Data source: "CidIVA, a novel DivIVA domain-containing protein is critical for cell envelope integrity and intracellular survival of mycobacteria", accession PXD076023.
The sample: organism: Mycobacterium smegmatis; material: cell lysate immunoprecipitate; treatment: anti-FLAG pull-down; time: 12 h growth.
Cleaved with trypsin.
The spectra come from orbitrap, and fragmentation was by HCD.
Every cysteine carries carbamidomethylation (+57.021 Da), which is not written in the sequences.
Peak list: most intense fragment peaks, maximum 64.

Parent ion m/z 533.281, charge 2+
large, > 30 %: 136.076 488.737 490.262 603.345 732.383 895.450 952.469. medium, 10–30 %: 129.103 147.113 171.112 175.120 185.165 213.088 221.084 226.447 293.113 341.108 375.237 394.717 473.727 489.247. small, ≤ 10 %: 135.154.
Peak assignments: y1 +R 175.120; y3 +SL 375.237; y4 +D 490.262; y5 +L 603.345; y6 +E 732.383; y7 +Y 895.450; y8 +G 952.469; b2 +LG 171.112; internal YE 293.113; imm. Y 136.076
Best candidate: LGYELDSLR (prob. 99%)
Modified residues: none; Formula: C47H76N12O16; Intensity explained: 67%; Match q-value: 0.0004; Measured neutral mass: 1064.547 Da